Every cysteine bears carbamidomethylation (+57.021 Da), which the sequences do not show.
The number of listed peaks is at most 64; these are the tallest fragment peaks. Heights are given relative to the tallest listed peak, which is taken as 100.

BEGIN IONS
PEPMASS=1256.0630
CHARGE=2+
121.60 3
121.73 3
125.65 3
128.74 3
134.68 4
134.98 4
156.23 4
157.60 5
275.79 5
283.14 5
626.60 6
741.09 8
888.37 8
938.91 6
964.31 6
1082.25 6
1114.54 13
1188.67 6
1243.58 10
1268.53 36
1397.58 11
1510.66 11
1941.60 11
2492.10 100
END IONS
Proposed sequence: EIETYHN[Deamidated]LLEGGQEDFESSGAGK
Assignment confidence: 55%
Close rivals: none in contention
Neutral mass: 2510.111 Da
Peak labels:
1268.53	y13+
1397.58	y14+
1510.66	y15+
888.37	b7+
1114.54	b9+
1243.58	b10+
938.91	b16++

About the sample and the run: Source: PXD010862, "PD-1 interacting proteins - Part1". The biological material was derived from Mus musculus. The sample: material: CD4+ effector T cells; extract: Strep-Tactin affinity purification of PD-1 complexes. The protein sample was treated with trypsin for digestion. Run on Orbitrap Fusion Lumos. Fragment m/z values are singly charged equivalents where a charge could be assigned, and as recorded otherwise.